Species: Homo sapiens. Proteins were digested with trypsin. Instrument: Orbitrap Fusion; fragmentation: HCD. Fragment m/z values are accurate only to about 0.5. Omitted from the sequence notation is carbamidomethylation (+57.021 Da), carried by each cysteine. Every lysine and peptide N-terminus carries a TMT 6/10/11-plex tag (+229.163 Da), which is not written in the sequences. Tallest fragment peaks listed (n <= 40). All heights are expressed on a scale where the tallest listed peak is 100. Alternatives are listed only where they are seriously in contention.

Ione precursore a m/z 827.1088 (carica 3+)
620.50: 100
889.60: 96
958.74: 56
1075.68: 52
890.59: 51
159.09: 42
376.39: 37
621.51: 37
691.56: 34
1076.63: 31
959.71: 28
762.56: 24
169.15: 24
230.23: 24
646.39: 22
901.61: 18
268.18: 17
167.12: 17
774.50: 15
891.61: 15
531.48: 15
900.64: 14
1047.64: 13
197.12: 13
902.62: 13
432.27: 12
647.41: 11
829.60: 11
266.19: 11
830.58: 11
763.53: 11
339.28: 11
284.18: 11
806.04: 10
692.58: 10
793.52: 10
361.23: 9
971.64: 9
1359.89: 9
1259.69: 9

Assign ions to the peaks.
y1 +K	376.39
y3 +PF	620.50
y4 +A	691.56
y5 +A	762.56
y7 +PV	958.74
b1 +M	361.23
b2 +A	432.27
b3 +V	531.48
b4 +D	646.39
b5 +Q	774.50
b6 +D	889.60
b7 +W	1075.68
b9 +PS	1259.69
a7	1047.64
imm W	159.09
y3 iso1	621.51
b4 iso1	647.41
y4 iso1	692.58
y5 iso1	763.53
b6 iso1	890.59
y7 iso1	959.71
b7 iso1	1076.63

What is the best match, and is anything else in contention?
MAVDQDWPSVYPVAAPFK
Reliability: secure, 99%
Alternatives: none close

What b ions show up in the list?
b1, b2, b3, b4, b5, b6, b7 and b9.

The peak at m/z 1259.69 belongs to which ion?
What appears at m/z 1259.69 is b9, namely the first 9 residues (MAVDQDWPS), charge 1+.

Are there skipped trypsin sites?
No.